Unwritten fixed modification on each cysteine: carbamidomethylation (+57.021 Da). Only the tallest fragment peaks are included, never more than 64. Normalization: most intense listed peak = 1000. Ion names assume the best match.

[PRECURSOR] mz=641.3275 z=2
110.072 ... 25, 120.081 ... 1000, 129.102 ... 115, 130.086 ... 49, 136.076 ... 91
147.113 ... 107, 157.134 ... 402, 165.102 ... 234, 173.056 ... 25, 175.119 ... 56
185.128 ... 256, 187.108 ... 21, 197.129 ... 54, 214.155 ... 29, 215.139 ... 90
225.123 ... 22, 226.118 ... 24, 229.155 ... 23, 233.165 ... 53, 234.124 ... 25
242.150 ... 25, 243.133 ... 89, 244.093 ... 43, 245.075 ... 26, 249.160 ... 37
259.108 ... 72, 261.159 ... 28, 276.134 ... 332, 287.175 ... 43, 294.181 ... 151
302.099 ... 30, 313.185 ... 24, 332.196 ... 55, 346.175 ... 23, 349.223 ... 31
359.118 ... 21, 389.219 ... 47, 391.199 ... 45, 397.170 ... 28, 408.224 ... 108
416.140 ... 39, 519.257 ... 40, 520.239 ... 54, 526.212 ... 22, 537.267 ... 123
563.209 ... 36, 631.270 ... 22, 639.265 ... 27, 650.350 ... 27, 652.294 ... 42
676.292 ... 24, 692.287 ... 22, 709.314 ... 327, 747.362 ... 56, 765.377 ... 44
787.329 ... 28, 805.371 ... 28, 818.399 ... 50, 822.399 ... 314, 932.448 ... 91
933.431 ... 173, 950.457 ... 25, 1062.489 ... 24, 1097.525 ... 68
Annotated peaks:
- 147.113: y(1) +K
- 294.181: y(2) +F
- 408.224: y(3) +N
- 537.267: y(4) +E
- 652.294: y(5) +D
- 709.314: y(6) +G
- 822.399: y(7) +L
- 950.457: y(8) +Q
- 1097.525: y(9) +F
- 185.128: b(2) +AL
- 332.196: b(3) +F
- 129.102: y(1)-H2O
- 130.086: y(1)-NH3
- 391.199: y(3)-NH3
- 519.257: y(4)-H2O
- 520.239: y(4)-NH3
- 692.287: y(6)-NH3
- 805.371: y(7)-NH3
- 932.448: y(8)-H2O
- 933.431: y(8)-NH3
- 157.134: a(2)
- 173.056: int. GD
- 214.155: int. QL-CO
- 233.165: int. LF-CO
- 242.150: int. QL
- 244.093: int. EN
- 245.075: int. DE
- 261.159: int. LF
- 276.134: int. FQ
- 302.099: int. GDE
- 359.118: int. DEN
- 389.219: int. LFQ
- 416.140: int. GDEN
- 120.081: imm F
First choice: ALFQLGDENFK (prob. 99%)
Monoisotopic mass: 1280.6401 Da
Error: +0.3 ppm
Share of listed intensity explained: 76%
Termini: one end was not made by the enzyme
Order not fixed by the main ion series: A1-L2

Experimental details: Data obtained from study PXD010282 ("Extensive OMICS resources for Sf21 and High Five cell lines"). The study covers Spodoptera frugiperda and Trichoplusia ni. Conditions of this sample: strain: Sf21; material: cells; extract: tryptic peptides, high pH reversed-phase prefractionated; method: MaxQuant Andromeda peak list, HCD FTMS. Enzymatic digestion was performed using trypsin. The peak lists were processed by MaxQuant, which moves fragments of known charge to their 1+ m/z.